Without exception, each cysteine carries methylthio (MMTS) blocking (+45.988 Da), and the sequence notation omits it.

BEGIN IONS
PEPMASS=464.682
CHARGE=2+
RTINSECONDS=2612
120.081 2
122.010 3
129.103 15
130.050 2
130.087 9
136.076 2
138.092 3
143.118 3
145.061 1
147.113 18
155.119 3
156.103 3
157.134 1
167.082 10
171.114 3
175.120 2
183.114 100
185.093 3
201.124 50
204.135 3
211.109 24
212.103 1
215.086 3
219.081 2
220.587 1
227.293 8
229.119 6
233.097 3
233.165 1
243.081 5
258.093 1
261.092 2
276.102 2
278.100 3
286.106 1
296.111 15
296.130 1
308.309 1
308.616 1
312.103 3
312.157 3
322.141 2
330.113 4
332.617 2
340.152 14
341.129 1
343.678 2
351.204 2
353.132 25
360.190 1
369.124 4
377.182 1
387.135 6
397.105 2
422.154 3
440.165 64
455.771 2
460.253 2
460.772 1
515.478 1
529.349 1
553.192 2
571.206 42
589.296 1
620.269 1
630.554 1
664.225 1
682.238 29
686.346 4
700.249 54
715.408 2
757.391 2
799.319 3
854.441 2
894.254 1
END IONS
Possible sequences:
1) EVEMSGCK, probability 0.99
Modifications: only the fixed ones; Elemental formula: C35H61N9O14S3; Explained intensity: 65%; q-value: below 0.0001; Observed mass: 927.349 Da; Order taken from the database: none
What each peak is: 147.11 [y1 +K] | 296.11 [y2 +C] | 353.13 [y3 +G] | 440.17 [y4 +S] | 220.59 [y4++] | 571.21 [y5 +M] | 286.11 [y5++] | 700.25 [y6 +E] | 799.32 [y7 +V] | 229.12 [b2 +EV] | 129.10 [y1-H2O] | 130.09 [y1-NH3] | 278.10 [y2-H2O] | 422.15 [y4-H2O] | 553.19 [y5-H2O] | 682.24 [y6-H2O] | 211.11 [b2-H2O] | 340.15 [b3-H2O] | 201.12 [a2] | 145.06 [int(SG)] | 219.08 [int(MS)] | 233.10 [int(EM-CO)] | 243.08 [int(EM-H2O)] | 258.09 [int(MSG-H2O)] | 261.09 [int(EM)] | 276.10 [int(MSG)]

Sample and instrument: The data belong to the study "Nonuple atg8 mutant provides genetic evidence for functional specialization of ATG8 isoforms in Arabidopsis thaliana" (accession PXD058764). Derived from Arabidopsis thaliana. The proteins were cleaved with trypsin. Mass spectrometer Orbitrap Exploris 480, fragmentation HCD.